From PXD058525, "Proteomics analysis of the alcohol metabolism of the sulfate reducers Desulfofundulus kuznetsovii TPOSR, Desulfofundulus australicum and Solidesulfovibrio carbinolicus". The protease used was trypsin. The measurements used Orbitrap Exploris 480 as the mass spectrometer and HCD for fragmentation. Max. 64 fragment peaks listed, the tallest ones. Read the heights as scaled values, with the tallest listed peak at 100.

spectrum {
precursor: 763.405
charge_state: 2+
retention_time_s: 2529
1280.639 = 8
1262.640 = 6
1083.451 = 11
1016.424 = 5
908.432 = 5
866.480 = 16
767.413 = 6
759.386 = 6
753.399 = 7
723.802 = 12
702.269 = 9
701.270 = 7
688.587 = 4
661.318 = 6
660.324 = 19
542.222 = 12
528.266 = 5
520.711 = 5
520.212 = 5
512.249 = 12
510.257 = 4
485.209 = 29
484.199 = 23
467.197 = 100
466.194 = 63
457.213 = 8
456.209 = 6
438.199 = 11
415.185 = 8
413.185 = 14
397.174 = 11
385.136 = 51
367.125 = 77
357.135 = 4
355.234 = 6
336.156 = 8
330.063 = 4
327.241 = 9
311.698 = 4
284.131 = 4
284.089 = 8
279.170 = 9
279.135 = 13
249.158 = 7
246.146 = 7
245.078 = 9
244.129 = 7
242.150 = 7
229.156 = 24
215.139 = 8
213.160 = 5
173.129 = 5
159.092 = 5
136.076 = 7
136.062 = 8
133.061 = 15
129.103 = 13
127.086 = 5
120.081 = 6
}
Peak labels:
133.061 → y1
159.092 → imm(W)
242.150 → b3
246.146 → y2
327.241 → a4
355.234 → b4
660.324 → y6
759.386 → y7
767.413 → b7
866.480 → b8
1262.640 → b12-H2O
Leading candidate: LAGLPWEVPSETIN, 80%